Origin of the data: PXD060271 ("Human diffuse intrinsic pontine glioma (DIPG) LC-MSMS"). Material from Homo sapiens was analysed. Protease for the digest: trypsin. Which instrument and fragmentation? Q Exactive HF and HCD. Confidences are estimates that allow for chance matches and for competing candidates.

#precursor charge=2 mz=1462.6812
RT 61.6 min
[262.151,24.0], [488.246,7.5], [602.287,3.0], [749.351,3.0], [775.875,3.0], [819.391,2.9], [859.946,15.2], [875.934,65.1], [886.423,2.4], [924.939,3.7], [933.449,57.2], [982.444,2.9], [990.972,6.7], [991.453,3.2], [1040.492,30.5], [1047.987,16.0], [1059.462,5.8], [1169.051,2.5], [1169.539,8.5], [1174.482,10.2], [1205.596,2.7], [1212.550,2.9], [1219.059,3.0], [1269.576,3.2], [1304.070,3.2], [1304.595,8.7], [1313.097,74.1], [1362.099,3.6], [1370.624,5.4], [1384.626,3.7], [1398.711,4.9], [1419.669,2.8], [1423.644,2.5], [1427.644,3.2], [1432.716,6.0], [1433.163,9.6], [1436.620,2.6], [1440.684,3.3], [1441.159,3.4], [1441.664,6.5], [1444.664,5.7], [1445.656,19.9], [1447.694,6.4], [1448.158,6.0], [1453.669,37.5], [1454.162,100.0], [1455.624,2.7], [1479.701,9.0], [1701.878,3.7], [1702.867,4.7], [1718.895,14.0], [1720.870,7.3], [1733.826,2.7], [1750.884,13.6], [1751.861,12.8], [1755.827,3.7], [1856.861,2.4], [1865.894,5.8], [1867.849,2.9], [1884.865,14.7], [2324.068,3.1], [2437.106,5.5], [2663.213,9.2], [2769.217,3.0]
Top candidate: ALDSNSLENDDLSAPGREPGHFNPESR [0.99]
Modifications: none
Precursor mass error: +5.0 ppm
Protein: Leucine-rich repeat flightless-interacting protein 1 (LRRFIP1, Q32MZ4)
Residues: 763-789
Protein's organism: Homo sapiens
Measured neutral mass: 2923.348 Da
Fragment ions: y2 = 262.151, y4 = 488.246, y5 = 602.287, y6 = 749.351, y14++ = 775.875, y15++ = 819.391, y16++ = 875.934, y7 = 886.423, y17-NH3++ = 924.939, y17++ = 933.449, b19-H2O++ = 982.444, y18++ = 990.972, b19++ = 991.453, y9 = 1040.492, y19++ = 1047.987, b10 = 1059.462, y21++ = 1169.051, y10 = 1169.539, b11 = 1174.482, y22++ = 1212.550, b23++ = 1219.059, y23++ = 1269.576, y24-H2O++ = 1304.070, y24-NH3++ = 1304.595, y24++ = 1313.097, y25-NH3++ = 1362.099, y25++ = 1370.624, b14-H2O = 1427.644, b14 = 1445.656, prec-H2O++ = 1453.669, prec-NH3++ = 1454.162, y13 = 1479.701, y16-NH3 = 1733.826, y16 = 1750.884, b17 = 1755.827, a18 = 1856.861, y17 = 1865.894, b18-NH3 = 1867.849, b18 = 1884.865, b23 = 2437.106, b25 = 2663.213